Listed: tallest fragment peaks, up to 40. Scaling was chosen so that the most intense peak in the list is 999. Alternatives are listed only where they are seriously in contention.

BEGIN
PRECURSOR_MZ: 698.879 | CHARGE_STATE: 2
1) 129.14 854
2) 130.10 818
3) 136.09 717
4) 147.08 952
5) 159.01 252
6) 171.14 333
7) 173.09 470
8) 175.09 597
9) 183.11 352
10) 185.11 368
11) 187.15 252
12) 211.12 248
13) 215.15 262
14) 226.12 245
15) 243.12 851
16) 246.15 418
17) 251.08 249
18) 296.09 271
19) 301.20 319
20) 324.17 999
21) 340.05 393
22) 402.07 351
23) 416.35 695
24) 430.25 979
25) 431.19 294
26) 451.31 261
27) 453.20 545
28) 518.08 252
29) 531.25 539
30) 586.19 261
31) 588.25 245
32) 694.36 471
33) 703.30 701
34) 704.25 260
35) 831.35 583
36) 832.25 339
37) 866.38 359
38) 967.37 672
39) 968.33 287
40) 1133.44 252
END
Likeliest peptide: (-17.03)-QVLEIHYTPSVK (prob. 0.99)
Modified residues: ammonia loss on the N-terminus | Calculated monoisotopic mass: 1395.7398 Da | Share of listed intensity explained: 63% | Protein match: Cell adhesion molecule 2 (Cadm2, Q8BLQ9) | Precursor neutral mass: 1395.743 Da
Marked peaks: 129.14: y1-H2O, 136.09: Y immonium, 147.08: y1, 183.11: a2, 211.12: b2, 246.15: y2, 296.09: a3, 324.17: b3, 416.35: y7(2+), 430.25: y4, 431.19: y4 13C, 453.20: b4, 531.25: y5, 694.36: y6, 703.30: b6, 704.25: b6 13C, 831.35: y7, 832.25: y7 13C, 866.38: b7, 967.37: b8, 968.33: b8 13C, 1133.44: b10-H2O

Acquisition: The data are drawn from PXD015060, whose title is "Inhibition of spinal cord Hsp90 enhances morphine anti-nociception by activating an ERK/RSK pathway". This one is from Mus musculus. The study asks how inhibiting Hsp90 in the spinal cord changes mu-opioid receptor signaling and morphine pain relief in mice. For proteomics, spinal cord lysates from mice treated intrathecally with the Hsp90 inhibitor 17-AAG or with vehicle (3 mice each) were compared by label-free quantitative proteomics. Sample details: material: spinal cord lysate; extract: SDS-PAGE gel slice, in-gel trypsin digest. Data acquired on Orbitrap Fusion Lumos. Fragments were measured at unit resolution, so match them within 0.5 m/z.